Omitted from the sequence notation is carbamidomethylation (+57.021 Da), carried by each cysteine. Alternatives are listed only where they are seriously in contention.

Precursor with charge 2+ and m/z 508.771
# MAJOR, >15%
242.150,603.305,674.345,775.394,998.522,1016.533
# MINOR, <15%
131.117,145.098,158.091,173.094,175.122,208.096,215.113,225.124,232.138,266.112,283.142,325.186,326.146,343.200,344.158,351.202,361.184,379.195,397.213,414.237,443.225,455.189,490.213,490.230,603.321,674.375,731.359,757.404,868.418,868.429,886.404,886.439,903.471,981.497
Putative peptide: LQTALEEGR
Est. probability: 99%
Elemental formula: C42H73N13O16 | Intensity explained: 76% | Bond coverage: 7 of 8 | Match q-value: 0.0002 | Order taken from the database: L1-Q2
Fragment ions: 145.098 = TA-CO internal, 158.091 = y1-NH3, 173.094 = TA internal, 175.122 = y1, 215.113 = y2-NH3, 225.124 = b2-NH3, 232.138 = y2, 242.150 = b2, 325.186 = b3-H2O, 343.200 = b3, 344.158 = y3-NH3, 361.184 = y3, 379.195 = y7-H2O²⁺, 397.213 = b4-NH3, 414.237 = b4, 443.225 = y8-H2O²⁺, 490.230 = y4, 603.305 = y5, 674.345 = y6, 775.394 = y7, 886.439 = y8-NH3, 1016.533 = prec

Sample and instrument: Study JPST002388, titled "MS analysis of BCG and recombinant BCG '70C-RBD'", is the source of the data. Sauton medium cultures; culture filtrate and cell lysate separated by SDS-PAGE; 40 and 60 kDa bands excised, reduced, alkylated, in-gel trypsin digestion; nanoLC on TripleTOF 5600+ in data-dependent mode. Experimental condition: organism: Mycobacterium bovis BCG; medium: Sauton medium; extract: SDS-PAGE gel band, in-gel trypsin digest. Peptides were generated by digestion with trypsin. What were the spectra measured on? TripleTOF 5600.